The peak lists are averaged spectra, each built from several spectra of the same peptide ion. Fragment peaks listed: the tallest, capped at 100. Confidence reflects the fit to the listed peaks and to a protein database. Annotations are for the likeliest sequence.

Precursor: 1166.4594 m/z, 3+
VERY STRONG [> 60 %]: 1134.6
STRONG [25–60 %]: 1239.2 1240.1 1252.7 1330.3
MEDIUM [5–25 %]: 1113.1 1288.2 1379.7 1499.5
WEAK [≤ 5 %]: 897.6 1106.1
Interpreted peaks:
* 1239.2 = y22-H3PO4++
* 1252.7 = y21++
* 1288.2 = y22++
* 1499.5 = y25++
Ranking:
1) QNEKEIT(+79.97)AS(+79.97)EEEEGEGEGEREGEEEEEKK: 60%

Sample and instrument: Source organism: Plasmodium falciparum. Ions fragmented via CID. Fragment m/z values are accurate only to about 0.5.